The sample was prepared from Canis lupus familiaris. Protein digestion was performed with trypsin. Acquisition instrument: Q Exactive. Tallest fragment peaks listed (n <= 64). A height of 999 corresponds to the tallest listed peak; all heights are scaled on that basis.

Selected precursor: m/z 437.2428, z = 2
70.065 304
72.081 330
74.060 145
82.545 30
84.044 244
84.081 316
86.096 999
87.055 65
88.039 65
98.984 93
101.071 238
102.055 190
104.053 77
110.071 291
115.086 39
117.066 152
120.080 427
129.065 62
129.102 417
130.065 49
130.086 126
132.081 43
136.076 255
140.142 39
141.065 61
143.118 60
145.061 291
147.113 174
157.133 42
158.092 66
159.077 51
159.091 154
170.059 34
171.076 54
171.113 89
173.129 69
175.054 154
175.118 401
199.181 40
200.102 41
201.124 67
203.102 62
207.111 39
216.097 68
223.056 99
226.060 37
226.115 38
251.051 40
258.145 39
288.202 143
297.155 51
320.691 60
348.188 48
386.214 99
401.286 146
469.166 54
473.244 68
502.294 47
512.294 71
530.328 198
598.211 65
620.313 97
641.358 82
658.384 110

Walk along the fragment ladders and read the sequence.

The precursor, m/z 437.2428 with charge state 2+, has neutral mass 872.471 Da.

Start at 19.018 (water plus a proton) and follow the y series from the C-terminus:
y1 175.118: +156.100 = R
y2 288.202: +113.084 = L/I
y3 401.286: +113.084 = L/I
y4 530.328: +129.042 = E
y5 658.384: +128.056 = Q
Step from the final y ion to the whole peptide (MH+): 215.09 = perhaps N + T, or Q + S (order unknown)

b series (read from the N-terminus; start 1.007, a proton):
b2 145.061: +144.054 = perhaps G + S (order unknown)
b3 216.097: +71.036 = A

Putting the steps together: [gap 144.054]AQELLR. This is not a full sequence. I and L are not distinguished.

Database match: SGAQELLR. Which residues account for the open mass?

The gap of 144.054 is SG, calculated 144.053.
Calculated mass 872.472 Da; observed 872.471 Da.

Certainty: 0.99
Fragment annotation: 86.096 -> imm(L/I) | 175.118 -> y1 | 145.061 -> b2 | 84.044 -> imm(E-H2O) | 101.071 -> imm(Q) | 530.328 -> y4 | 102.055 -> imm(E) | 117.066 -> a2 | 401.286 -> y3 | 288.202 -> y2 | 658.384 -> y5 | 641.358 -> y5-NH3 | 216.097 -> b3 | 158.092 -> y1-NH3 | 320.691 -> y5-H2O++